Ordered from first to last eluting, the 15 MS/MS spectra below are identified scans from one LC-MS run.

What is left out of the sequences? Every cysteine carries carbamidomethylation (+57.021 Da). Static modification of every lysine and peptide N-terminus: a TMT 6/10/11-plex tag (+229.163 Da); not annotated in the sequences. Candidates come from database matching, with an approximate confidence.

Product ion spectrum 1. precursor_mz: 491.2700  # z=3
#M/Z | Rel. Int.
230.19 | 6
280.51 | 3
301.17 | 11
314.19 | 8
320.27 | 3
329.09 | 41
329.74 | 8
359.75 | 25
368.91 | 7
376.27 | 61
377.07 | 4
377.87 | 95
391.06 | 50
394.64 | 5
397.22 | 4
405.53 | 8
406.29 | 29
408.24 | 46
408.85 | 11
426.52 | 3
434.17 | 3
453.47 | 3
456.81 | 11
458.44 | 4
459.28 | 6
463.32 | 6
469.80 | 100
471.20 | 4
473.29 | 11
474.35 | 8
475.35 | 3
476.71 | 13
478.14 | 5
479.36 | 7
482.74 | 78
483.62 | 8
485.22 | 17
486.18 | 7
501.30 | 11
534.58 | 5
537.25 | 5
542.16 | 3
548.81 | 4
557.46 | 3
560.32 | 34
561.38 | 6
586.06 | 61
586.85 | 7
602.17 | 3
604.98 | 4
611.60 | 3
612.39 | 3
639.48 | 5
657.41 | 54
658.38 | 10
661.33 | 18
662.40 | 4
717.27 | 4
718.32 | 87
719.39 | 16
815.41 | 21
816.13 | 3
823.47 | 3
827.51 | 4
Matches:
  DGVCGPPPSK | very strong
Chemical formula: C58[13C]8H108N14[15N]2O19S
Peak annotations: 376.27 [y1] | 463.32 [y2] | 560.32 [y3] | 657.41 [y4] | 377.87 [y5^2+] | 406.29 [y6^2+] | 501.30 [b3] | 661.33 [b4] | 718.32 [b5] | 359.75 [b5^2+] | 815.41 [b6] | 408.24 [b6^2+] | 456.81 [b7^2+] | 548.81 [b9^2+] | 473.29 [a3] | 485.22 [prec-H2O^3+] | 561.38 [y3 iso1] | 658.38 [y4 iso1] | 662.40 [b4 iso1] | 719.39 [b5 iso1]

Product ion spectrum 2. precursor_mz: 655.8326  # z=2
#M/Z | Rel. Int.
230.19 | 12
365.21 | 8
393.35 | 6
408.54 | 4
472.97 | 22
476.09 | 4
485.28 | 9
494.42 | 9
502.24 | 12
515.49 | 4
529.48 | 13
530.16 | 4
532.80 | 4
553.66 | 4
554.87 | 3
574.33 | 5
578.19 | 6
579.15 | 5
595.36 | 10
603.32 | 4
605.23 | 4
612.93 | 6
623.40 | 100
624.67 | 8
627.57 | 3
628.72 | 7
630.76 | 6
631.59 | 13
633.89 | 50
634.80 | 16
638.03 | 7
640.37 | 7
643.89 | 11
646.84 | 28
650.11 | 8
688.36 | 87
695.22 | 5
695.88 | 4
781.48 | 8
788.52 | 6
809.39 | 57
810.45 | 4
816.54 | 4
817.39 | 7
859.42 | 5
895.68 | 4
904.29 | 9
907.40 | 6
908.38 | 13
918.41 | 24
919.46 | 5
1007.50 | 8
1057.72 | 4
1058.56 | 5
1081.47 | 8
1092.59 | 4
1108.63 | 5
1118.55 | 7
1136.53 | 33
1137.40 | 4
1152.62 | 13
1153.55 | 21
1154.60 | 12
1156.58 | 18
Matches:
  YTEWPTER | very strong
Chemical formula: C57[13C]4H88N13[15N]O18
Peak annotations: 502.24 [y4] | 688.36 [y5] | 817.39 [y6] | 918.41 [y7] | 393.35 [b1] | 494.42 [b2] | 623.40 [b3] | 809.39 [b4] | 1007.50 [b6] | 1136.53 [b7] | 485.28 [y4-NH3] | 605.23 [b3-H2O] | 1118.55 [b7-H2O] | 365.21 [a1] | 595.36 [a3] | 781.48 [a4] | 1108.63 [a7] | 646.84 [prec-H2O^2+] | 810.45 [b4 iso1] | 919.46 [y7 iso1] | 1137.40 [b7 iso1]

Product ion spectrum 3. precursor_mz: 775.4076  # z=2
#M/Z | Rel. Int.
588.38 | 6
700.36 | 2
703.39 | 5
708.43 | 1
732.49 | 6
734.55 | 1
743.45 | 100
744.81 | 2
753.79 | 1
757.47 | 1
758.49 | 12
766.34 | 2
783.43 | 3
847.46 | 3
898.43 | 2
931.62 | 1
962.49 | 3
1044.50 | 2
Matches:
  M[+15.9949]ELIDDNTVVR | strong
Chemical formula: C62[13C]4H113N16[15N]O23S
Peak annotations: 588.38 [y5] | 703.39 [y6] | 732.49 [b4] | 847.46 [b5] | 962.49 [b6]

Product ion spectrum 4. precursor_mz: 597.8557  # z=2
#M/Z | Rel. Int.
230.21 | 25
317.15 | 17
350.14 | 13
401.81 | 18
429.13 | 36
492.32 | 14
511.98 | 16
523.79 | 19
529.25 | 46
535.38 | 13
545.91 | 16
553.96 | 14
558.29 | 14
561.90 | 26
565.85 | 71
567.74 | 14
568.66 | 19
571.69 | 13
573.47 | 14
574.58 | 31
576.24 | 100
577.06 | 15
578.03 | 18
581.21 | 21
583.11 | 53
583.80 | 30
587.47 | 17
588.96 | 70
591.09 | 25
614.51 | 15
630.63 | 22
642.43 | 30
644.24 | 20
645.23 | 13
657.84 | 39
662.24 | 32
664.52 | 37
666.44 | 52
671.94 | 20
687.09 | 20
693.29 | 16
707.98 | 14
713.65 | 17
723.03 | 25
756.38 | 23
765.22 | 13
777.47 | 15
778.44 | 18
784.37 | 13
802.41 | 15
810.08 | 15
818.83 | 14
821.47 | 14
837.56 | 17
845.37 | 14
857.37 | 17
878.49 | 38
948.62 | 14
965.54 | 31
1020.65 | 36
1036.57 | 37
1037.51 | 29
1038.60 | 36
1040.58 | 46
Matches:
  SLVLGGTYR | very strong
Chemical formula: C51[13C]4H92N13[15N]O15
Peak annotations: 666.44 [y6] | 765.22 [y7] | 878.49 [y8] | 317.15 [b1] | 529.25 [b3] | 642.43 [b4] | 756.38 [b6] | 857.37 [b7] | 1020.65 [b8] | 588.96 [prec-H2O^2+]

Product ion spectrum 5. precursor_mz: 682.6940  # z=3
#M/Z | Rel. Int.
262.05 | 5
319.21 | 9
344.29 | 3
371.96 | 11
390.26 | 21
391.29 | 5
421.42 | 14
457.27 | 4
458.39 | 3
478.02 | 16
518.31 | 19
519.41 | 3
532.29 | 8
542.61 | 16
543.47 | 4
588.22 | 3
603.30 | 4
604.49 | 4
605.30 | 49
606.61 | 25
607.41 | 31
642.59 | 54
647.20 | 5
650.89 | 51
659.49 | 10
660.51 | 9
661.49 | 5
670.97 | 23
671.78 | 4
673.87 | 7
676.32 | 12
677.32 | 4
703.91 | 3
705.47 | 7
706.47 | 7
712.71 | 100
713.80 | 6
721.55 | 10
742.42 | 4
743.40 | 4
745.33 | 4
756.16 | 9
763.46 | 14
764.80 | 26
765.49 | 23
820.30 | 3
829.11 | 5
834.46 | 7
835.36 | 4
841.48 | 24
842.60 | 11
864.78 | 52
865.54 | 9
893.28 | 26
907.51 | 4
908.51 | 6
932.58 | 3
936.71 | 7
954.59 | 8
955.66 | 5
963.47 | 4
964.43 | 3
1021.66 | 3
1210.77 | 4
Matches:
  TSNPLVLEEASASQAGSR | very strong
Chemical formula: C82[13C]4H145N24[15N]O32
Peak annotations: 262.05 [y2] | 319.21 [y3] | 390.26 [y4] | 518.31 [y5] | 605.30 [y6] | 676.32 [y7] | 763.46 [y8] | 834.46 [y9] | 963.47 [y10] | 603.30 [y12^2+] | 532.29 [b3] | 742.42 [b5] | 371.96 [b5^2+] | 841.48 [b6] | 421.42 [b6^2+] | 954.59 [b7] | 478.02 [b7^2+] | 642.59 [b10^2+] | 721.55 [b12^2+] | 764.80 [b13^2+] | 829.11 [b14^2+] | 864.78 [b15^2+] | 893.28 [b16^2+] | 745.33 [y8-H2O] | 712.71 [b12-H2O^2+] | 756.16 [b13-H2O^2+] | 391.29 [y4 iso1] | 519.41 [y5 iso1] | 677.32 [y7 iso1] | 835.36 [y9 iso1] | 842.60 [b6 iso1] | 955.66 [b7 iso1] | 964.43 [y10 iso1]

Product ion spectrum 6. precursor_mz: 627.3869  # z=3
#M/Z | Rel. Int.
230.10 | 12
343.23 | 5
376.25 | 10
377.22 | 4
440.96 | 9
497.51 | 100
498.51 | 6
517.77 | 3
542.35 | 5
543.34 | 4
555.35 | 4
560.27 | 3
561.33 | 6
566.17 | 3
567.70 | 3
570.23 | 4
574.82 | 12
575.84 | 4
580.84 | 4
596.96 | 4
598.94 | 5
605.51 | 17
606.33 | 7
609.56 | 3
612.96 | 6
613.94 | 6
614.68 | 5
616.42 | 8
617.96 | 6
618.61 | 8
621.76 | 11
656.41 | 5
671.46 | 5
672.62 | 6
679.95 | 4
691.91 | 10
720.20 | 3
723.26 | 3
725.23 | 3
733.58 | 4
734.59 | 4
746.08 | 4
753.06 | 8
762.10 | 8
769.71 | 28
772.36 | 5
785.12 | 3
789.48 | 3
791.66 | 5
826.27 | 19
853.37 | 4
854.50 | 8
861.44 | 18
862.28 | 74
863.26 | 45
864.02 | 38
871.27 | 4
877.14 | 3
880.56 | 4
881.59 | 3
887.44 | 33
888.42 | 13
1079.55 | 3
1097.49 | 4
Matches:
  LAQETDIFKK | very strong
Chemical formula: C78[13C]12H149N16[15N]3O23
Peak annotations: 376.25 [y1] | 733.58 [y2] | 880.56 [y3] | 440.96 [y3^2+] | 497.51 [y4^2+] | 605.51 [y6^2+] | 769.71 [y9^2+] | 343.23 [b1] | 542.35 [b3] | 671.46 [b4] | 772.36 [b5] | 887.44 [b6] | 753.06 [b9^2+] | 621.76 [prec-H2O^3+] | 888.42 [b6 iso1]

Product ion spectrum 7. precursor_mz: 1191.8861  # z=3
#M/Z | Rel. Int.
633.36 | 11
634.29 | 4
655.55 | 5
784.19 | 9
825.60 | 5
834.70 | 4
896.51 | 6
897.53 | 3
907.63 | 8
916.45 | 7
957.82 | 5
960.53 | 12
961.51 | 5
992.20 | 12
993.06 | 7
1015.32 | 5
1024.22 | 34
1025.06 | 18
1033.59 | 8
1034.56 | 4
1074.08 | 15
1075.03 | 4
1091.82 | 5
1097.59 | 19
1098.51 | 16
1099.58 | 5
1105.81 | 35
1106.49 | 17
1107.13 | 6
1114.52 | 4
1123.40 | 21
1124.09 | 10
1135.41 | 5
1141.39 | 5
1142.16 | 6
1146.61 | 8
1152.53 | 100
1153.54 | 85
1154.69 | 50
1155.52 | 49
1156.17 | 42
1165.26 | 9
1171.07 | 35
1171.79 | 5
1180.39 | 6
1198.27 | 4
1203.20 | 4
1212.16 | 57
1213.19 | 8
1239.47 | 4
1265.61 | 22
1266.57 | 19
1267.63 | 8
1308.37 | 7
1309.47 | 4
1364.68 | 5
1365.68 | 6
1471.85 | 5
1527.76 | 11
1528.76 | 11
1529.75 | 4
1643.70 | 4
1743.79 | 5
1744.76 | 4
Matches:
  GM[+15.9949]QELGVHPDQETYTDYVIPCFDSVNSAR | strong
Chemical formula: C151[13C]4H234N39[15N]O53S2
Peak annotations: 633.36 [y6] | 1152.53 [y10] | 1265.61 [y11] | 1364.68 [y12] | 1527.76 [y13] | 1743.79 [y15] | 960.53 [b7] | 1097.59 [b8] | 655.55 [b10^2+] | 784.19 [b12^2+] | 1024.22 [b16^2+] | 1105.81 [b17^2+] | 1135.41 [y10-NH3] | 1124.09 [y19-H2O^2+] | 634.29 [y6 iso1] | 961.51 [b7 iso1] | 1098.51 [b8 iso1] | 1153.54 [y10 iso1] | 1266.57 [y11 iso1] | 1528.76 [y13 iso1] | 1744.76 [y15 iso1]

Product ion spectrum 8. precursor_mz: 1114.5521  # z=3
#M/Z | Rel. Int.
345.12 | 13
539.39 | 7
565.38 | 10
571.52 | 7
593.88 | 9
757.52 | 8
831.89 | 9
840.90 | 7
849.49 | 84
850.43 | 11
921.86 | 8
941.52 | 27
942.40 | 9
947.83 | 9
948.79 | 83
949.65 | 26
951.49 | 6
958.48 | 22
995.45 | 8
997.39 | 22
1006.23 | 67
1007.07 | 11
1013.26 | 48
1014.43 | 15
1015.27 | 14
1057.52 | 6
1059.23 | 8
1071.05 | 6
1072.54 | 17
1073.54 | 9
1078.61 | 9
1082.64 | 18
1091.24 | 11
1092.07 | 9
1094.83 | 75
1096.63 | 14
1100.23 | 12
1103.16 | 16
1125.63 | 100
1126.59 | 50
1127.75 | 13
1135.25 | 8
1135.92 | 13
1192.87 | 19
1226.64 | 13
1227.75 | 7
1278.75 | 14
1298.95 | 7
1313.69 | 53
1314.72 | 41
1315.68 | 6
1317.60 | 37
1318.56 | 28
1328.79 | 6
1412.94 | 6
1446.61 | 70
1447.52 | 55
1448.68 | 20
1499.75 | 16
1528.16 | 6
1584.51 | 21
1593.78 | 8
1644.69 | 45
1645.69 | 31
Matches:
  DPSSNDINGGMEPTPSTVSTPSPSADLLGLR | strong
Chemical formula: C137[13C]4H230N37[15N]O53S
Peak annotations: 571.52 [y5] | 941.52 [y9] | 1125.63 [y11] | 1226.64 [y12] | 1313.69 [y13] | 1412.94 [y14] | 849.49 [y17^2+] | 948.79 [y19^2+] | 1013.26 [y20^2+] | 1078.61 [y21^2+] | 1135.92 [y23^2+] | 1192.87 [y24^2+] | 958.48 [b7] | 1072.54 [b8] | 565.38 [b9^2+] | 593.88 [b10^2+] | 1317.60 [b11] | 1446.61 [b12] | 1644.69 [b14] | 1328.79 [b25^2+] | 1528.16 [b29^2+] | 1584.51 [b30^2+] | 1006.23 [b18-H2O^2+] | 1100.23 [b20-H2O^2+] | 345.12 [y3 or b1] | 942.40 [y9 iso1] | 1073.54 [b8 iso1] | 1126.59 [y11 iso1] | 1227.75 [y12 iso1] | 1314.72 [y13 iso1] | 1318.56 [b11 iso1] | 1447.52 [b12 iso1] | 1645.69 [b14 iso1]

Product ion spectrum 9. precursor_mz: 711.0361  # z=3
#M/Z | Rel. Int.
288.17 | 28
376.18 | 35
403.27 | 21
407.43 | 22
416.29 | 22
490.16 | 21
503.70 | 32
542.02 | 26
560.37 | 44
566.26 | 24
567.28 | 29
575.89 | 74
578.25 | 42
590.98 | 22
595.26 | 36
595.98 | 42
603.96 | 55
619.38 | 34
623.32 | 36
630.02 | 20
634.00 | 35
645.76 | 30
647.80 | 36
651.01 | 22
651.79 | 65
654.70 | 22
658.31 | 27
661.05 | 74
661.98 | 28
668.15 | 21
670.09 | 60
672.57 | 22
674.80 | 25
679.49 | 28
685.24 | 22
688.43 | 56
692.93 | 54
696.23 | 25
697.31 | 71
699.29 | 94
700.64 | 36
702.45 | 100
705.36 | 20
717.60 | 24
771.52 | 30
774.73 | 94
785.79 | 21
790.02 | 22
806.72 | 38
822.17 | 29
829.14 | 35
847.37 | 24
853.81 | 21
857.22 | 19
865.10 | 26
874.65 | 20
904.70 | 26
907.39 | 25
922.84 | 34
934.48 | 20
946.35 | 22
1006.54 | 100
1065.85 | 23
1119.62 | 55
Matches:
  AM[+15.9949]LPLYDTGSGTIYDLR | strong
Chemical formula: C92[13C]4H152N21[15N]O30S
Peak annotations: 288.17 [y2] | 403.27 [y3] | 566.26 [y4] | 679.49 [y5] | 542.02 [y10^2+] | 785.79 [y14^2+] | 658.31 [b4] | 771.52 [b5] | 934.48 [b6] | 575.89 [b8^2+] | 647.80 [b10^2+] | 865.10 [b14^2+] | 922.84 [b15^2+] | 705.36 [prec-H2O^3+]

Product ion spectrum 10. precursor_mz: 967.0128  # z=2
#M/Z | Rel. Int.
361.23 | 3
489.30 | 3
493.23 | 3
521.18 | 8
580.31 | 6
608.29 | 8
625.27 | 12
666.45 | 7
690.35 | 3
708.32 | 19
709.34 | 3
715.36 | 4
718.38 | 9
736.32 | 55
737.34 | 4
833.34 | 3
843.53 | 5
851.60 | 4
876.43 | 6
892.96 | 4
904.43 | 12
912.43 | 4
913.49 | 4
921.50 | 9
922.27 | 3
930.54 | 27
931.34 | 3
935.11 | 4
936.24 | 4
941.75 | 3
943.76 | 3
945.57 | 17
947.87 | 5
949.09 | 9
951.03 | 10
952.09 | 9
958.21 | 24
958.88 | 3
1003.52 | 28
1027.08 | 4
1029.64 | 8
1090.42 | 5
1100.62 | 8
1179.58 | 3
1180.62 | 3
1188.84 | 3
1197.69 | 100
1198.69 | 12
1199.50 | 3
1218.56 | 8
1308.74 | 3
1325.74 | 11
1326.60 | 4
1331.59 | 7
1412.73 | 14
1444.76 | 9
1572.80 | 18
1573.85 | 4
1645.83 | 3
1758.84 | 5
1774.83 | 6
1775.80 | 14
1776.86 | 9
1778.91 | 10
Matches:
  MCSQPAVSQLLSNIR | very strong
Chemical formula: C78[13C]4H142N23[15N]O25S2
Peak annotations: 489.30 [y4] | 715.36 [y6] | 843.53 [y7] | 930.54 [y8] | 1029.64 [y9] | 1100.62 [y10] | 1197.69 [y11] | 1325.74 [y12] | 1412.73 [y13] | 1572.80 [y14] | 361.23 [b1] | 521.18 [b2] | 608.29 [b3] | 736.32 [b4] | 833.34 [b5] | 904.43 [b6] | 1003.52 [b7] | 1090.42 [b8] | 1218.56 [b9] | 1331.59 [b10] | 1444.76 [b11] | 1645.83 [b13] | 1758.84 [b14] | 912.43 [y8-H2O] | 913.49 [y8-NH3] | 1308.74 [y12-NH3] | 718.38 [b4-H2O] | 493.23 [a2] | 580.31 [a3] | 708.32 [a4] | 876.43 [a6] | 958.21 [prec-H2O^2+] | 737.34 [b4 iso1] | 1198.69 [y11 iso1] | 1326.60 [y12 iso1] | 1573.85 [y14 iso1]

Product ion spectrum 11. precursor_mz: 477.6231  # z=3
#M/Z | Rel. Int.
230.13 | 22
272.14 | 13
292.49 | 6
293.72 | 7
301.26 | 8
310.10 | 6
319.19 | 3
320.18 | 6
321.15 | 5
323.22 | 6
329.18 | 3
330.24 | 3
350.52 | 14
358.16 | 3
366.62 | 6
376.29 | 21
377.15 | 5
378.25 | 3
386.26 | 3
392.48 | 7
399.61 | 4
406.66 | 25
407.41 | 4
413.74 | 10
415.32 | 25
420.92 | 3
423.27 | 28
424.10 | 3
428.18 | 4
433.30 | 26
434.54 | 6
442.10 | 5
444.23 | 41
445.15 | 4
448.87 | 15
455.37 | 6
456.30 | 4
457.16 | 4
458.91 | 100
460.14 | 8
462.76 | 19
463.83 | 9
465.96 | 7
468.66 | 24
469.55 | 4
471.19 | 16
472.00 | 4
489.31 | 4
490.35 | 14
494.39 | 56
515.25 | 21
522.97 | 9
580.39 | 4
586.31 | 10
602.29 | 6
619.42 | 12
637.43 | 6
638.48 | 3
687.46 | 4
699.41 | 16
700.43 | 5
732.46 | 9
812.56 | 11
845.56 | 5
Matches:
  YLLLLAAGDPR | very strong
Chemical formula: C64[13C]4H112N15[15N]O17
Peak annotations: 272.14 [y2] | 444.23 [y4] | 515.25 [y5] | 586.31 [y6] | 293.72 [y6^2+] | 699.41 [y7] | 350.52 [y7^2+] | 812.56 [y8] | 406.66 [y8^2+] | 619.42 [b3] | 732.46 [b4] | 845.56 [b5] | 423.27 [b5^2+] | 458.91 [b6^2+] | 494.39 [b7^2+] | 522.97 [b8^2+] | 580.39 [b9^2+] | 445.15 [y4 iso1] | 700.43 [y7 iso1]

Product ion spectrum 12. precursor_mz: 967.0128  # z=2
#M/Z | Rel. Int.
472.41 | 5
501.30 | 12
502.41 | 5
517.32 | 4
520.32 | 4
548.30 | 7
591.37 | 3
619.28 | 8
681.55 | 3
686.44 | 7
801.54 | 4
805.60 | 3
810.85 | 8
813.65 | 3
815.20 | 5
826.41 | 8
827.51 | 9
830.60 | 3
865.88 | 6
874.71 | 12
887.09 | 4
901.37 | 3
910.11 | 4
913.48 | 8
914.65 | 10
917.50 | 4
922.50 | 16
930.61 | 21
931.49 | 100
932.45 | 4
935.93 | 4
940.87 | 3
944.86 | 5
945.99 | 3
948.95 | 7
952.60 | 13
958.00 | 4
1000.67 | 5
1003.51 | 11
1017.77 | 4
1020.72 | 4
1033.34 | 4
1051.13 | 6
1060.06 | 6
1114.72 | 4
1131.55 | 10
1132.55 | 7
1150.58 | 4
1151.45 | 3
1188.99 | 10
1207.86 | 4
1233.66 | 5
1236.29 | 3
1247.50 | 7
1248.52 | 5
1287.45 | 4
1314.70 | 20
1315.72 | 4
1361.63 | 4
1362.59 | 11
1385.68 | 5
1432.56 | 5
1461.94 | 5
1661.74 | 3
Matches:
  GGGFAPGTEPFPGLFPR | strong
Chemical formula: C89[13C]4H134N21[15N]O23
Peak annotations: 686.44 [y6] | 930.61 [y8] | 1314.70 [y12] | 1385.68 [y13] | 548.30 [b4] | 619.28 [b5] | 874.71 [b8] | 1003.51 [b9] | 1247.50 [b11] | 1661.74 [b15] | 913.48 [y8-NH3] | 520.32 [a4] | 591.37 [a5] | 958.00 [prec-H2O^2+] | 1248.52 [b11 iso1] | 1315.72 [y12 iso1]

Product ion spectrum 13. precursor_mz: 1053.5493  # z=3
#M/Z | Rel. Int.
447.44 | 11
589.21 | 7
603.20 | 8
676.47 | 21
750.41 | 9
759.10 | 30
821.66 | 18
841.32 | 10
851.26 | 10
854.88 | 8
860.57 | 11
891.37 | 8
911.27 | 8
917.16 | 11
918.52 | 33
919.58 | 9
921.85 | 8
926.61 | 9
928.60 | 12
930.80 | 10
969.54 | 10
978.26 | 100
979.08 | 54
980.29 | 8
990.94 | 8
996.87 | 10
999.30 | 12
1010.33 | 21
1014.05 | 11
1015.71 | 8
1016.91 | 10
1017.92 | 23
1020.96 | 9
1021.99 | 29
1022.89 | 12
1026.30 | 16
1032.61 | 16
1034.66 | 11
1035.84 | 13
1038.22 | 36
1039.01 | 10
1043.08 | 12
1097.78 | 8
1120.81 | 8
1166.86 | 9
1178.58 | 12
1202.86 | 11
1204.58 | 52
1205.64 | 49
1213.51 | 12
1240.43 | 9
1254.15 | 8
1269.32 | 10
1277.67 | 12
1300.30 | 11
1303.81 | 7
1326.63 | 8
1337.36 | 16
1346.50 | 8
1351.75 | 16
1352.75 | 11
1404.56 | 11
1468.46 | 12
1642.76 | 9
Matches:
  LM[+15.9949]SELVSNGVQIYQFPTDDDTIAK | strong
Chemical formula: C134[13C]8H226N30[15N]2O46S
Peak annotations: 447.44 [y2] | 891.37 [y6] | 1204.58 [y9] | 1351.75 [y10] | 676.47 [y10^2+] | 1642.76 [y12] | 1020.96 [y16^2+] | 918.52 [b6] | 759.10 [b12^2+] | 978.26 [b15^2+] | 1300.30 [b21^2+] | 919.58 [b6 iso1] | 1205.64 [y9 iso1] | 1352.75 [y10 iso1]

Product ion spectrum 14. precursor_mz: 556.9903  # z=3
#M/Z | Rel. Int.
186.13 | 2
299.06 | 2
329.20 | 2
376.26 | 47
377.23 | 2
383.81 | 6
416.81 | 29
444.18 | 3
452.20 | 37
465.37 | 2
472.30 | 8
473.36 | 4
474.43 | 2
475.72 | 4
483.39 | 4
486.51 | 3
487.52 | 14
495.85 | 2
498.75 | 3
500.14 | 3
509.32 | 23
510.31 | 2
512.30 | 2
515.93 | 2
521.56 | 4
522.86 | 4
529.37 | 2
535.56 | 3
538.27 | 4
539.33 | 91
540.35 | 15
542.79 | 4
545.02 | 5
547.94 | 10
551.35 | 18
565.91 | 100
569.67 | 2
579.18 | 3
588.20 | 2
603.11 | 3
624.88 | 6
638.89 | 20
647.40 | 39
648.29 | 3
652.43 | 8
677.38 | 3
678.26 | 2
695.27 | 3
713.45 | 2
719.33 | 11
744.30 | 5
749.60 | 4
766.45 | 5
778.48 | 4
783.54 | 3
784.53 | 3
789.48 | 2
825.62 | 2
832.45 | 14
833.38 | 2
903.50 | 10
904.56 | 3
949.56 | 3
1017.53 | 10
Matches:
  INMMLANLYK | very strong
Chemical formula: C70[13C]8H131N15[15N]2O18S2
Peak annotations: 376.26 [y1] | 539.33 [y2] | 652.43 [y3] | 766.45 [y4] | 383.81 [y4^2+] | 475.72 [y6^2+] | 719.33 [b4] | 832.45 [b5] | 416.81 [b5^2+] | 903.50 [b6] | 452.20 [b6^2+] | 1017.53 [b7] | 509.32 [b7^2+] | 565.91 [b8^2+] | 647.40 [b9^2+] | 551.35 [prec-H2O^3+] | 377.23 [y1 iso1] | 540.35 [y2 iso1] | 833.38 [b5 iso1] | 904.56 [b6 iso1]

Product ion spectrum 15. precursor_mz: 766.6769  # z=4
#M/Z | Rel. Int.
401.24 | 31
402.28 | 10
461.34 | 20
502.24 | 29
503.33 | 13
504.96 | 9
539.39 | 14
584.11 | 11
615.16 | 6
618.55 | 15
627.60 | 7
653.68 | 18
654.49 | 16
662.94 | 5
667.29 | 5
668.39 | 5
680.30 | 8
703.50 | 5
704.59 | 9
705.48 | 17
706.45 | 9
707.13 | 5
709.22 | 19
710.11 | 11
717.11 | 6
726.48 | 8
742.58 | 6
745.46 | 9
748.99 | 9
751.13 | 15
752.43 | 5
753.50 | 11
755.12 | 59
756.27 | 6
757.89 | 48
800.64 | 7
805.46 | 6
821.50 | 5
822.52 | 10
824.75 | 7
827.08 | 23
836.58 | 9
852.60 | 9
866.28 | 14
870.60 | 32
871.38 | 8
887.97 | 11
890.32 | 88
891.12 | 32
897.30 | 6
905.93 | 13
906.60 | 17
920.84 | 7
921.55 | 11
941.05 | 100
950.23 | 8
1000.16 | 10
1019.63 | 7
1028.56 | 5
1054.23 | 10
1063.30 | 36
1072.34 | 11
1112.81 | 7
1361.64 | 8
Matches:
  VPIPWVSGTSASTPVFGGILSLINEHR | strong
Chemical formula: C138[13C]4H224N35[15N]O39
Peak annotations: 668.39 [y5] | 827.08 [y15^2+] | 870.60 [y16^2+] | 905.93 [y17^2+] | 1000.16 [y19^2+] | 667.29 [y19^3+] | 1028.56 [y20^2+] | 1072.34 [y21^2+] | 539.39 [b3] | 822.52 [b5] | 921.55 [b6] | 1019.63 [y20-H2O^2+] | 1063.30 [y21-H2O^2+] | 1112.81 [y22-H2O^2+]

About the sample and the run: Sample source (organism): Homo sapiens. The sample: fraction: 17. Enzyme used for proteolysis: trypsin. Mass spectrometer: Orbitrap Fusion Lumos. Fragmentation method: CID. Expect fragment mass errors of up to 0.5 m/z.